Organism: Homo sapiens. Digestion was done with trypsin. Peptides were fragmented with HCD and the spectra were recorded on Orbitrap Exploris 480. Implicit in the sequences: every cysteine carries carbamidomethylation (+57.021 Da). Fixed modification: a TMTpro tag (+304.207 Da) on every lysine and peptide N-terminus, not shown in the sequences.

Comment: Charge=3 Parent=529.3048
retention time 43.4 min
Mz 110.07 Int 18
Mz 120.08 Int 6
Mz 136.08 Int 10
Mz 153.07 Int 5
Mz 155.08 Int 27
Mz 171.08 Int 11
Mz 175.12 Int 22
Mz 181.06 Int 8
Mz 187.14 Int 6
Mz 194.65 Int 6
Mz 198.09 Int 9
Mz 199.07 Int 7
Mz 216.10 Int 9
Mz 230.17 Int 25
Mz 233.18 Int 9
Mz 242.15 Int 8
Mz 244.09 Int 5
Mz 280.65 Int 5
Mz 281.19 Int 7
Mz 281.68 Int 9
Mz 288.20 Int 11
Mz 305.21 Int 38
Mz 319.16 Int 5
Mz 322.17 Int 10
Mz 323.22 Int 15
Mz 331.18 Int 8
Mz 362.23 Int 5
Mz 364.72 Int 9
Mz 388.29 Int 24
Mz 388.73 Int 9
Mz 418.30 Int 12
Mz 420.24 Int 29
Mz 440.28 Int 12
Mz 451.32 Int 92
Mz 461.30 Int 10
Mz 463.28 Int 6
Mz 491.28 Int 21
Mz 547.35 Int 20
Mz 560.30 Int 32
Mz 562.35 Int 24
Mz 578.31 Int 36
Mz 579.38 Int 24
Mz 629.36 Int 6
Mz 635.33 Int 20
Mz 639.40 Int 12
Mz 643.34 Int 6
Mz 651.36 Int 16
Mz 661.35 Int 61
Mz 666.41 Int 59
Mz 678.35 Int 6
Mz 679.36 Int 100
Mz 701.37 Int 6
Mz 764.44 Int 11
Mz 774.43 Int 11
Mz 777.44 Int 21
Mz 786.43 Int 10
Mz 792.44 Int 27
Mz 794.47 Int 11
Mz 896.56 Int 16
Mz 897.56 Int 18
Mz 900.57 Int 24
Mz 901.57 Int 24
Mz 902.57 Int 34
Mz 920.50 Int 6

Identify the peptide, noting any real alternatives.
  DASTLQSQK - firm

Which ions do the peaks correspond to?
{"y1": 451.32, "y2": 579.38, "y3": 666.41, "y4": 794.47, "b1": 420.24, "b2": 491.28, "b3": 578.31, "b4": 679.36, "b5": 792.44, "b6": 920.50, "y2-NH3": 562.35, "y2-NH3²⁺": 281.68, "y4-NH3": 777.44, "y4-H2O²⁺": 388.73, "b3-H2O": 560.30, "b4-H2O": 661.35, "b5-H2O": 774.43, "a2": 463.28, "a4": 651.36, "a5": 764.44, "QS-H2O internal": 198.09, "QS internal": 216.10, "LQ internal": 242.15, "whole tag": 305.21}

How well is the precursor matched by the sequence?
Using the theoretical m/z of 529.3062, one obtains an error of -2.7 ppm.

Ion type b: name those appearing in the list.
b1, b2, b3, b4, b5 and b6.

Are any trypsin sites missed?
Zero missed sites.